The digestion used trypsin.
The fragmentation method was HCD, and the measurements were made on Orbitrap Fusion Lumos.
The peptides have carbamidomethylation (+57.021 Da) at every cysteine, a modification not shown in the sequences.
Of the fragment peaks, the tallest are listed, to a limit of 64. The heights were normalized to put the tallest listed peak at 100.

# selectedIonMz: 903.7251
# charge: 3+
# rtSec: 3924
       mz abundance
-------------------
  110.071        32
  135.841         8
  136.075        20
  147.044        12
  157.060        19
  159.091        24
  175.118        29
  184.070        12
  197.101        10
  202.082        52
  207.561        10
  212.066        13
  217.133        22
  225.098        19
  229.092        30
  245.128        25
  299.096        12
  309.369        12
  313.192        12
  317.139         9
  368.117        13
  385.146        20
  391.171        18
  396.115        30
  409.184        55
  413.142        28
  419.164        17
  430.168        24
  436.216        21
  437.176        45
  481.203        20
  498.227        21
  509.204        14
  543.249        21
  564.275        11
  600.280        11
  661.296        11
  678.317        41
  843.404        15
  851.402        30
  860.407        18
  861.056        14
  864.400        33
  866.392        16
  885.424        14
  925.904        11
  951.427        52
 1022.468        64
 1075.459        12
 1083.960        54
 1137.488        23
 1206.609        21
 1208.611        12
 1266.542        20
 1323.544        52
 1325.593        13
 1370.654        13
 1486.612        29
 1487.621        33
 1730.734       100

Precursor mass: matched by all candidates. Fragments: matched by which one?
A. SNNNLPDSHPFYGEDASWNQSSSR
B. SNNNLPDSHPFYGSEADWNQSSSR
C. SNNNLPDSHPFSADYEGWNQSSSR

Answer: A
Matching the b and y ions to the spectrum gives 16 for A, 14 for B and 12 for C.

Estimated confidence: near certain
Annotated peaks: 110.071 = immonium H; 136.075 = immonium Y; 159.091 = immonium W; 175.118 = y1; 184.070 = b2-H2O; 197.101 = internal SH-CO; 202.082 = b2; 225.098 = internal SH; 229.092 = internal NN; 245.128 = y2-NH3; 299.096 = b3-NH3; 413.142 = b4-NH3; 430.168 = b4; 436.216 = y4; 437.176 = internal PDSH; 481.203 = b9-H2O^2; 543.249 = b5; 564.275 = y5; 661.296 = y6-NH3; 678.317 = y6; 864.400 = y7; 925.904 = y16-NH3^2; 951.427 = y8; 1022.468 = y9; 1075.459 = y19-NH3^2; 1083.960 = y19^2; 1137.488 = y10; 1266.542 = y11; 1323.544 = y12; 1486.612 = y13; 1487.621 = y13 isotope; 1730.734 = y15